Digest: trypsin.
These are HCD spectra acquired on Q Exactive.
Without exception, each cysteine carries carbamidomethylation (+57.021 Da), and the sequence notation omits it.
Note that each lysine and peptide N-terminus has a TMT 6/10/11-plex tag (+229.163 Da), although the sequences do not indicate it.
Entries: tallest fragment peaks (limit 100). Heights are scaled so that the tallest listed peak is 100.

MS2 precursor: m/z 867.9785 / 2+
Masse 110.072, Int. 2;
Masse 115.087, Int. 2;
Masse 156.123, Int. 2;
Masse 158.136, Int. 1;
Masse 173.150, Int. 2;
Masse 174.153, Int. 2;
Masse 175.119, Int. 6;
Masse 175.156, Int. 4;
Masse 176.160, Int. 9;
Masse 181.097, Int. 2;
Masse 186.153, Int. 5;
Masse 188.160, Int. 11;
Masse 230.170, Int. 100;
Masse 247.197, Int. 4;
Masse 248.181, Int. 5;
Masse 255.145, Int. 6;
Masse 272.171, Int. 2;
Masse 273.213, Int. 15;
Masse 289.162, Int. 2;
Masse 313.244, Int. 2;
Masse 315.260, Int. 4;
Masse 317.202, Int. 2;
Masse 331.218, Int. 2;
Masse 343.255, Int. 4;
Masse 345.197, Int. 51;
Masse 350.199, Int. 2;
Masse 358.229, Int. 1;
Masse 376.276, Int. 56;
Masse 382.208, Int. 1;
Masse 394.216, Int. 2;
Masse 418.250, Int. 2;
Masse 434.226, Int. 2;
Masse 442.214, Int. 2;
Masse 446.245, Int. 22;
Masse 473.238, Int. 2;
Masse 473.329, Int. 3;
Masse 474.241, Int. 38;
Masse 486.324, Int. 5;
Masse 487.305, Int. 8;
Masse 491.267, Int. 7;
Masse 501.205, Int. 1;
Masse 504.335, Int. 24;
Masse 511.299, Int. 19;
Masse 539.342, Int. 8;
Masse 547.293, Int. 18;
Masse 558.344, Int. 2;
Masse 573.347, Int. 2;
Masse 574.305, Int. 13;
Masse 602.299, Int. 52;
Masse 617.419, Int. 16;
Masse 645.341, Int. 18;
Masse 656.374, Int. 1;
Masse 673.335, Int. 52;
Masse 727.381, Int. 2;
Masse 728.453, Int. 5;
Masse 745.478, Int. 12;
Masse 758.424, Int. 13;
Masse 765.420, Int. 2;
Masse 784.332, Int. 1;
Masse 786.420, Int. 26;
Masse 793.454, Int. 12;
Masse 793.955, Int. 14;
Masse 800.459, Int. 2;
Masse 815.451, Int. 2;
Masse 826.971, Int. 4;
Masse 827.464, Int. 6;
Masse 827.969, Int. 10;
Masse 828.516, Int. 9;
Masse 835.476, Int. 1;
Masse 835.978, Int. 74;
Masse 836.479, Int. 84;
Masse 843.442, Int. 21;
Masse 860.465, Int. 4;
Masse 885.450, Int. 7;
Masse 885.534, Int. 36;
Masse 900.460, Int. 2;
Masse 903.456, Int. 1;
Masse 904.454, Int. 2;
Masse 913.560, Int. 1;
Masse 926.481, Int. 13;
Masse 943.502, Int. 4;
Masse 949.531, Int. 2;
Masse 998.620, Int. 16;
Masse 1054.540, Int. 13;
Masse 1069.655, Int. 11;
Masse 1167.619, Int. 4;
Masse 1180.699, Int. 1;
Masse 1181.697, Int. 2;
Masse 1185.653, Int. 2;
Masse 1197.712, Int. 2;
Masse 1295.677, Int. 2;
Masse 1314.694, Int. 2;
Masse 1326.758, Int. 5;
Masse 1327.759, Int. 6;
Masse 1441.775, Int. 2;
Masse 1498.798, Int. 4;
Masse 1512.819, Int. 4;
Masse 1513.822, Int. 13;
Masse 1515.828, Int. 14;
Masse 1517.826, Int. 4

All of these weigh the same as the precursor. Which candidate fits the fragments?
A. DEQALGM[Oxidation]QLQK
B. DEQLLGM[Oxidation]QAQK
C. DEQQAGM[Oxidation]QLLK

A

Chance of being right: 0.99
Fragment assignments: 230.170: tag ion | 317.202: a(1) | 345.197: b(1) | 376.276: y(1) | 446.245: a(2) | 474.241: b(2) | 486.324: y(2)-H2O | 487.305: y(2)-NH3 | 504.335: y(2) | 574.305: a(3) | 602.299: b(3) | 617.419: y(3) | 645.341: a(4) | 673.335: b(4) | 728.453: y(4)-NH3 | 745.478: y(4) | 758.424: a(5) | 786.420: b(5) | 815.451: a(6) | 828.516: y(5)-CH4SO | 835.978: parent-CH4SO(2+) | 836.479: parent-CH4SO(2+) isotope | 843.442: b(6) | 885.534: y(6)-CH4SO | 926.481: b(7)-CH4SO | 949.531: y(6) | 998.620: y(7)-CH4SO | 1054.540: b(8)-CH4SO | 1069.655: y(8)-CH4SO | 1167.619: b(9)-CH4SO | 1197.712: y(9)-CH4SO | 1295.677: b(10)-CH4SO | 1326.758: y(10)-CH4SO | 1327.759: y(10)-CH4SO isotope